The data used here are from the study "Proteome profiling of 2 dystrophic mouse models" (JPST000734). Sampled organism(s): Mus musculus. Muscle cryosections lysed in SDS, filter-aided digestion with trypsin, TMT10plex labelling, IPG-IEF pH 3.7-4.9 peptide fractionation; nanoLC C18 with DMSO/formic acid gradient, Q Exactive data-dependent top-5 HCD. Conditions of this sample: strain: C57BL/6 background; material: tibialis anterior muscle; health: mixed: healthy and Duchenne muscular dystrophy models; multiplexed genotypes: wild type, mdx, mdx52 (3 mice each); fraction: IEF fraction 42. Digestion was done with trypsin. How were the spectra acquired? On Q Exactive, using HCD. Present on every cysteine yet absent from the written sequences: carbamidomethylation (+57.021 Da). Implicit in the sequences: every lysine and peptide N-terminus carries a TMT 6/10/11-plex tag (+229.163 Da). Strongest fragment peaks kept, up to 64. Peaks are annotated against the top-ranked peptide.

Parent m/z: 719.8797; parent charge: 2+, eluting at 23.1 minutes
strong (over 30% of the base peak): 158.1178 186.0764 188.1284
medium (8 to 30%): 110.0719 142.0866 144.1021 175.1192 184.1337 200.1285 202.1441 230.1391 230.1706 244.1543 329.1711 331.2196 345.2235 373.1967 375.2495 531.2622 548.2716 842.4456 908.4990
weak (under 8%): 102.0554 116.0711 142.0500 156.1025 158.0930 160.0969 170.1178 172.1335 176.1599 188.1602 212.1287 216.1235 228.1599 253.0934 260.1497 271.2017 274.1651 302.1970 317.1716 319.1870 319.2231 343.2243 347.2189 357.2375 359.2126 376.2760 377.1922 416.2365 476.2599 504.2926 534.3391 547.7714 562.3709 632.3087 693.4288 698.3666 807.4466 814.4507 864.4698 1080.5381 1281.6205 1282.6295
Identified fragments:
immonium E 102.0554
immonium H 110.0719
y1-NH3 158.0930
y1 175.1192
intact tag 230.1706
a1 331.2196
y3 345.2235
b1 359.2126
b2 416.2365
b3 531.2622
b8²⁺ 547.7714
b4 632.3087
y7 807.4466
a6 814.4507
b6 842.4456
y8 908.4990
y10 1080.5381
Top hit: EGDTPLHDAVR
Assignment confidence: firm, 99%
Chemical formula: C58[13C]4H100N17[15N]O21
Monoisotopic mass: 1437.7415 Da
Mass error: +2.3 ppm
Bonds covered: 7 of 10